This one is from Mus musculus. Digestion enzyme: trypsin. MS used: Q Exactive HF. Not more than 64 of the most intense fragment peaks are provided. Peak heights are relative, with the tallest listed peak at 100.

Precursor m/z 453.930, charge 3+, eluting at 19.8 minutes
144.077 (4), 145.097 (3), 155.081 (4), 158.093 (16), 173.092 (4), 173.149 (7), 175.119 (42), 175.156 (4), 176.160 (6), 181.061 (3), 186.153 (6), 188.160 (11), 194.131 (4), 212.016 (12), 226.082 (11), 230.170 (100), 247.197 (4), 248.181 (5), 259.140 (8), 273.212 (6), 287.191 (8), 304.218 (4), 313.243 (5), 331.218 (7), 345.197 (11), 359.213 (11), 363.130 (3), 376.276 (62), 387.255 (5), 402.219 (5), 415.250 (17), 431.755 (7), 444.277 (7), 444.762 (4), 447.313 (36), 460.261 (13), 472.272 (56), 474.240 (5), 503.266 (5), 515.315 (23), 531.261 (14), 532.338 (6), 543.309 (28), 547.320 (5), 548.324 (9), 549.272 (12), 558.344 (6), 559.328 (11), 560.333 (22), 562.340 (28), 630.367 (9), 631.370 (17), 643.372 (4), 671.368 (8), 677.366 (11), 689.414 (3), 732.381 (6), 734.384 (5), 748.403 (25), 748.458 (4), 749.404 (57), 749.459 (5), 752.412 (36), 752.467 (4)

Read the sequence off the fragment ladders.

The uncharged mass of the precursor at m/z 453.930 (3+) is 1358.768 Da.

y ions, from the C-terminus, starting at water plus a proton (19.018):
y1 376.276: +357.258 = K(+229.16)
y2 447.313: +71.037 = A
y4 689.414: +242.101 = a gap that may be N + Q (this step gives no order)
Subtract the last y ion from the whole peptide (MH+): 670.36 = a gap (residues unknown)

b ladder from the N-terminus, baseline proton = 1.007:
b1 287.191: +286.184 = G with the terminal +229.16
b2 415.250: +128.059 = Q
b3 472.272: +57.022 = G
b4 543.309: +71.037 = A
b5 671.368: +128.059 = Q

That gives (+229.16)-GQGAQ[242.101]AK(+229.16); these steps do not settle the rest.

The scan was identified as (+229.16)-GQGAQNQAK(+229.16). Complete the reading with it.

242.101 Da is NQ, whose residues add up to 242.102.
Its calculated mass is 1358.767 Da, and the precursor gives 1358.768.

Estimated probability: 99%
Assigned peaks:
m/z 376.276: y1
m/z 447.313: y2
m/z 689.414: y4
m/z 444.762: y6^2
m/z 287.191: b1
m/z 415.250: b2
m/z 472.272: b3
m/z 543.309: b4
m/z 671.368: b5
m/z 558.344: y3-NH3
m/z 387.255: a2
m/z 444.277: a3
m/z 515.315: a4
m/z 643.372: a5
m/z 230.170: intact tag